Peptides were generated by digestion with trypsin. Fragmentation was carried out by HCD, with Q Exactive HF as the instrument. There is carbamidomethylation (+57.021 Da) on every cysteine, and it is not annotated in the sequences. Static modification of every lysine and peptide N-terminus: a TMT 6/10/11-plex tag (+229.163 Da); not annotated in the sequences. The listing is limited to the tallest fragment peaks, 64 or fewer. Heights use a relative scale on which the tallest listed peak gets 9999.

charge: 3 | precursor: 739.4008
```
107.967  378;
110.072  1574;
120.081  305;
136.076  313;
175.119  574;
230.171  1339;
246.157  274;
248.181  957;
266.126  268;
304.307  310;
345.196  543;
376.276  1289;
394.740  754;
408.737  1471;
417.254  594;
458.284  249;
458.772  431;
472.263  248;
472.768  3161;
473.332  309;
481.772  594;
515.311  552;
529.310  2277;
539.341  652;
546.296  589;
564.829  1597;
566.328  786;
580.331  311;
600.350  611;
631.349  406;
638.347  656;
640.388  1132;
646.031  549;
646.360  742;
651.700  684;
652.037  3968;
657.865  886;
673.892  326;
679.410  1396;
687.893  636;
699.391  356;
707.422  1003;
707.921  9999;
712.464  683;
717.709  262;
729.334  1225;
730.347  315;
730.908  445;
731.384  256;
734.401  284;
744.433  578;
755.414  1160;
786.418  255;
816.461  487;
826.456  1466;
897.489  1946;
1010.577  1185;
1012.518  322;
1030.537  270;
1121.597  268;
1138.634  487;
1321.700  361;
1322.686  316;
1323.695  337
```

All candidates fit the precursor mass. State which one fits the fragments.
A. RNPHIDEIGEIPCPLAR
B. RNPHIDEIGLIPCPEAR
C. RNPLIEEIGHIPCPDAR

B - RNPHIDEIGLIPCPEAR.

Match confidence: 0.99
Interpreted peaks:
- Imm-H, 110.07
- y1, 175.12
- intact tag, 230.17
- y2, 246.16
- b6-18(2+), 472.77
- b6(2+), 481.77
- b7(2+), 546.30
- b9(2+), 631.35
- b10(2+), 687.89
- y6, 729.33
- b11(2+), 744.43
- y9, 1012.52